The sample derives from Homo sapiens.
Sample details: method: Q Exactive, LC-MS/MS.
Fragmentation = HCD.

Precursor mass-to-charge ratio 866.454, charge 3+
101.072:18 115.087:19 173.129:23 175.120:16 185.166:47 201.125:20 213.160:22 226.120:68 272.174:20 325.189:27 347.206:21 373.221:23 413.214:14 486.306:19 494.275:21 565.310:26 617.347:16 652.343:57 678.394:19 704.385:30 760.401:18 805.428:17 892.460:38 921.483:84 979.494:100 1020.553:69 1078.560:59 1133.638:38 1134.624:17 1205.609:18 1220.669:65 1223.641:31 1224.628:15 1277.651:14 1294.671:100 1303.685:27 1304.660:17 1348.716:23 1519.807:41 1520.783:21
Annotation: y1+ +R = 175.120, y2+ +P = 272.174, y3+ +T = 373.221, y4+ +I = 486.306, y5+ +M = 617.347, y6+ +S = 704.385, y7+ +T = 805.428, y8+ +S = 892.460, y9+ +S = 979.494, y10+ +V = 1078.560, y12+ +PQ = 1303.685, y12++ = 652.343, b2+ +SL = 201.125, b11+ = 1223.641, b12+ +A = 1294.671, b14++ +PQ = 760.401, b12-NH3+ = 1277.651, a2+ = 173.129, internal PQ = 226.120, internal PQV = 325.189, immonium Q = 101.072
Assignment: SLTENLIDHTVAPQVSSTSMITPR
ID confidence: almost certain, 99%
Modified residues: none | Formula: C110H185N31O39S | Monoisotopic mass: 2596.3167 Da | Cleavages seen: 13 of 23 | Protein match: Band 4.1-like protein 5 (EPB41L5, Q9HCM4) | Taxon: Homo sapiens | Residues whose order the peaks leave open: S1-L2, T3-V11, P13-Q14